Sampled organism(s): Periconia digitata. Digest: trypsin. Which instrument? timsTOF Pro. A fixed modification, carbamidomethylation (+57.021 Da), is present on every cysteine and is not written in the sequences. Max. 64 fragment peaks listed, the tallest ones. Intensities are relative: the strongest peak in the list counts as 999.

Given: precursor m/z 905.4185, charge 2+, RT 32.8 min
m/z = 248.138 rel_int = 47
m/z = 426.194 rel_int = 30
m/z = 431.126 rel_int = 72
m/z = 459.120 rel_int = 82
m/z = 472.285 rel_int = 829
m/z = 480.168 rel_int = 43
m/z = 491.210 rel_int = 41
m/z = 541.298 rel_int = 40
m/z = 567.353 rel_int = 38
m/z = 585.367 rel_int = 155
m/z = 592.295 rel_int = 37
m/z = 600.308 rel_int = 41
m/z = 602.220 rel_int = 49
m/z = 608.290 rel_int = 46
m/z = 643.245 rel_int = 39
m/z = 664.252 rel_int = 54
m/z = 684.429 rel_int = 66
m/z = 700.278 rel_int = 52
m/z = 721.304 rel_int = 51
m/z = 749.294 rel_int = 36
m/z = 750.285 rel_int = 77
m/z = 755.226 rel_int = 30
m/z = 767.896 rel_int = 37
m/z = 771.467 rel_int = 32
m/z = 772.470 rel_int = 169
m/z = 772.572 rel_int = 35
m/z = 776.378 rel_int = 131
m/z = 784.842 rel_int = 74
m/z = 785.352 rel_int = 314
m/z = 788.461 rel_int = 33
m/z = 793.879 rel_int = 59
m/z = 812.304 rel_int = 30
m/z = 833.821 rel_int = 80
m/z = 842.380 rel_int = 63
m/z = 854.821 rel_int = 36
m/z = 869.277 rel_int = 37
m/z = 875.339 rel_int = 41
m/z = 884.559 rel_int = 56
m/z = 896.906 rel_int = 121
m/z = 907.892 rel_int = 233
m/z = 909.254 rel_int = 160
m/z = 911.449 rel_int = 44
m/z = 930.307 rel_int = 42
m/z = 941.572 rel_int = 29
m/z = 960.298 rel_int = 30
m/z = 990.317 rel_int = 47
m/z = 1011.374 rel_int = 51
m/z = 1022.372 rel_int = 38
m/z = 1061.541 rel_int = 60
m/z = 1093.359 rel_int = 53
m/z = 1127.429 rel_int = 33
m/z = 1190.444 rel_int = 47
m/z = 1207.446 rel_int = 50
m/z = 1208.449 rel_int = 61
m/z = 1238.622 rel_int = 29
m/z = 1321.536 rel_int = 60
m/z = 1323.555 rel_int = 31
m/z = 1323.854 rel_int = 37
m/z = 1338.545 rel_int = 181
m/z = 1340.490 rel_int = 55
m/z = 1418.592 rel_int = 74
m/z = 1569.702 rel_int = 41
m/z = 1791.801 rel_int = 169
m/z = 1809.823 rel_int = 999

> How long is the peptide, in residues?
Number of residues: 16.

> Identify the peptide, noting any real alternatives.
{"DCSNYDNGISVIPISR": "confident, 99%"}

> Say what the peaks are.
472.285 is y4+; 585.367 is y5+; 684.429 is y6+; 771.467 is y7+; 884.559 is y8+; 941.572 is y9+; 767.896 is y14++; 755.226 is b6+; 869.277 is b7+; 1338.545 is b12+; 567.353 is y5-H2O+; 459.120 is b4-H2O+; 909.254 is b8-NH3+; 1207.446 is b11-H2O+; 1208.449 is b11-NH3+; 1321.536 is b12-NH3+; 1418.592 is b13-NH3+; 896.906 is precursor-NH3++; 1809.823 is precursor+; 480.168 is internal-SNYD

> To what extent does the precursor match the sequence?
-7.7 ppm, based on a calculated m/z of 905.4254.

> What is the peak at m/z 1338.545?
m/z 1338.545 corresponds to b12+, i.e. the first 12 residues (DCSNYDNGISVI), charge 1+.

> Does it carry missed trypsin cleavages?
No missed cleavages.